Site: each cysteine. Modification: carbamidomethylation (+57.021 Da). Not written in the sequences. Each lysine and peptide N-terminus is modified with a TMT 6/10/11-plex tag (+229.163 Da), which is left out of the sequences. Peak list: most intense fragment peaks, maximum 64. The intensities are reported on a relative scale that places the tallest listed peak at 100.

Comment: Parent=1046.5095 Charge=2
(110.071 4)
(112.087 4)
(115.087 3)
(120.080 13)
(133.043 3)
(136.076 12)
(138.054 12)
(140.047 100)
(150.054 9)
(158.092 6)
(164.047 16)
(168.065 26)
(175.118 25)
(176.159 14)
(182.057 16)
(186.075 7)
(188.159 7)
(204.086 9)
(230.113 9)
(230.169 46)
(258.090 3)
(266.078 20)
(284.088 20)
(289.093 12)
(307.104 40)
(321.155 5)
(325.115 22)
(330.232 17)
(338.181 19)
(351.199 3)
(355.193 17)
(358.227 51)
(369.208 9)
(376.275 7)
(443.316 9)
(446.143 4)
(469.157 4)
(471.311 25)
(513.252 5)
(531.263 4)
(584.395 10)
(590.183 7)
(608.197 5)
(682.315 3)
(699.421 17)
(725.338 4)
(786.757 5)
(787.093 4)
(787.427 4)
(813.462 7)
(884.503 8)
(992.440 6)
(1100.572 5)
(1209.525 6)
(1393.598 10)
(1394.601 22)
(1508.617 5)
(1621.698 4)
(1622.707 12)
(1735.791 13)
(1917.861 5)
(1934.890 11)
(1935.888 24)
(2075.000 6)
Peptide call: QIIDNASEFYSQEYR (prob. 99%)
PTMs: only the fixed ones; Error: -3.2 ppm; Matched intensity: 36%; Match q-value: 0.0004; Taxon: Nematostella vectensis; Precursor neutral mass: 2091.004 Da; Order not shown by the fragments: S7-E8, F9-Y10, S11-E13
Peak assignments: [(175.118, "y(1)"), (338.181, "y(2)"), (682.315, "y(5)"), (992.440, "y(7)"), (1393.598, "y(11)"), (1508.617, "y(12)"), (1621.698, "y(13)"), (358.227, "b(1)"), (471.311, "b(2)"), (584.395, "b(3)"), (699.421, "b(4)"), (813.462, "b(5)"), (884.503, "b(6)"), (1100.572, "b(8)"), (158.092, "y(1)-NH3"), (321.155, "y(2)-NH3"), (330.232, "a(1)"), (443.316, "a(2)"), (112.087, "immonium R-NH3"), (120.080, "immonium F"), (136.076, "immonium Y"), (230.169, "whole tag")]

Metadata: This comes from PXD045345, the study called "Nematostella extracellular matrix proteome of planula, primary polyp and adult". The analysed material came from Nematostella vectensis. Enzyme: trypsin. Instrument of acquisition: Q Exactive.